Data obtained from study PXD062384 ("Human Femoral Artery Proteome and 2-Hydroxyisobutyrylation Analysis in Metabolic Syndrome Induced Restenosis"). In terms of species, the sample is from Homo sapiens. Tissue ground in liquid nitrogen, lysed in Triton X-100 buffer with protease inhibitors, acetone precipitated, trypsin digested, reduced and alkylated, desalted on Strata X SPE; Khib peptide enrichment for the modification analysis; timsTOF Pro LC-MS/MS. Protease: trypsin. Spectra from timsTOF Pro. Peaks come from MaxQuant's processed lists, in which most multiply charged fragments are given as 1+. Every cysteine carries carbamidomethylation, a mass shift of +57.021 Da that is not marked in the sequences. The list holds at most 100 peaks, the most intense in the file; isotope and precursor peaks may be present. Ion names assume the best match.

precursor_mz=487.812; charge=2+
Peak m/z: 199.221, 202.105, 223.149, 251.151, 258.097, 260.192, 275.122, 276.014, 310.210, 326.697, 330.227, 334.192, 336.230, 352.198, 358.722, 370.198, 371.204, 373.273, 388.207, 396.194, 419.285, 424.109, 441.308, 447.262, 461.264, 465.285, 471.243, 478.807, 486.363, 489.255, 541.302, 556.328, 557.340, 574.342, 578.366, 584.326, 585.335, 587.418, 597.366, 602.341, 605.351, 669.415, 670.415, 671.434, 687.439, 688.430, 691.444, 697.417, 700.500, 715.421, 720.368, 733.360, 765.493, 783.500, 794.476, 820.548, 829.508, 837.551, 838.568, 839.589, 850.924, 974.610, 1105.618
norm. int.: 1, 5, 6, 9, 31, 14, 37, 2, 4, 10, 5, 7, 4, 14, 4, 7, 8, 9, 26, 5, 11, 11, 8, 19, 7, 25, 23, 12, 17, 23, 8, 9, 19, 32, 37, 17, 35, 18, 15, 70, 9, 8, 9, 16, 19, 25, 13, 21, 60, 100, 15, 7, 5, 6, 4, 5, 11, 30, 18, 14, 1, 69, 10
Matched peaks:
- y2, 260.192
- y3, 373.273
- y5, 587.418
- y6, 700.500
- y7, 837.551
- y7++, 419.285
- b2, 275.122
- b3, 388.207
- b5, 602.341
- b6, 715.421
- b3-H2O, 370.198
- b4-H2O, 471.243
- b5-H2O, 584.326
- b6-H2O, 697.417
- a5, 574.342
- precursor-H2O++, 478.807
- precursor, 974.610
- HL internal, 251.151
- HLT internal, 352.198
- LTLL internal, 441.308
Proposed peptides:
- HHLTLLLK [99%]
Mods: none; Chemical formula: C46H79N13O10; Monoisotopic mass: 973.6073 Da; Bond coverage: 5 of 7; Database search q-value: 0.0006; Protein match: Nuclear receptor-binding protein (NRBP1, Q9UHY1); Position in protein: 460-467; Neutral mass: 973.609 Da; Residues the ladder does not order: T4-L5, L7-K8